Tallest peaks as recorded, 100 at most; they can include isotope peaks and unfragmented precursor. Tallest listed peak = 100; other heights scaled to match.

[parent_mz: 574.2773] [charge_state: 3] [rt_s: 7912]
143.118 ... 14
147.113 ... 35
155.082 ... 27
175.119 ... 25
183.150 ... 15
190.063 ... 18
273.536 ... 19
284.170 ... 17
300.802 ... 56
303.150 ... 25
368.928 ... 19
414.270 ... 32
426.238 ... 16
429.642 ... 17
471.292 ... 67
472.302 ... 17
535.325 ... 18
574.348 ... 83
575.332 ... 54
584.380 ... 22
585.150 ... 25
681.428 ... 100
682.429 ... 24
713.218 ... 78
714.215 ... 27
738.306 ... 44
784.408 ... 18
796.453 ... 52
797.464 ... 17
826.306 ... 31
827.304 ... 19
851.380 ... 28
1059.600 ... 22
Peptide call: M[Oxidation]GLVDQLVDPLGPGIK plus an iron(III) ion in place of three protons (+52.911 Da), site not determined
Reliability: 90%
Other candidates: nothing close
Species: Rattus norvegicus
Labelled peaks:
ion	m/z
y(1)+	147.11
y(4)+	414.27
y(5)+	471.29
y(6)+	584.38
y(7)+	681.43
y(8)+	796.45
b(5)+	585.15
b(6)+	713.22
b(7)+	826.31
internal GP	155.08
internal PLGPGI	535.33
y(7)+ 13C	682.43
b(6)+ 13C	714.22
y(8)+ 13C	797.46
b(7)+ 13C	827.30

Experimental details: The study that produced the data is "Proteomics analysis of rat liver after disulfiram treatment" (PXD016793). Taxonomy: Rattus norvegicus. The sample: strain: Sprague-Dawley; material: liver; treatment: none (standard diet alone); dose: 0 mg/kg body weight; medium: standard diet; time: 12 weeks. Digestion was done with trypsin. Peptides were fragmented with HCD and the spectra were recorded on Q Exactive.